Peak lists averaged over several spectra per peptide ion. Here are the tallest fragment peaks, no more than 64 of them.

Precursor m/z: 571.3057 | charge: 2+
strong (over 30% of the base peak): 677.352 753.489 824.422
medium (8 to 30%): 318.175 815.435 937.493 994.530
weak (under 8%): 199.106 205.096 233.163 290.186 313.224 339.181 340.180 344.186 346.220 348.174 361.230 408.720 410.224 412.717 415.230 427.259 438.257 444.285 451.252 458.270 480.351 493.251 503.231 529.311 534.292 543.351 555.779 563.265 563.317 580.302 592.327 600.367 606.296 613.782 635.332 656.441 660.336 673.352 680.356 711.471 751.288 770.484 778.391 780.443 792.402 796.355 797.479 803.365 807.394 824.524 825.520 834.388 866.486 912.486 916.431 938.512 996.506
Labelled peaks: 451.252 [y_3]; 580.302 [y_4]; 677.352 [y_5]; 339.181 [y_5++]; 824.422 [y_6]; 412.717 [y_6++]; 937.493 [y_7]; 994.530 [y_8]; 205.096 [b_2]; 318.175 [b_3]; 563.265 [y_4-NH3]; 660.336 [y_5-NH3]; 807.394 [y_6-NH3]; 290.186 [a_3]; 340.180 [int. PEL]; 415.230 [int. GLFP]; 938.512 [y_7 iso1]
Top hit: FGLFPELYR
ID confidence: 99%
Next best: -
Mods: none
Chemical formula: C57H80N12O13
Matched intensity: 55%
Backbone bonds with an ion: 6 of 8

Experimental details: Biological source: Zea mays. Precursors were fragmented using CID.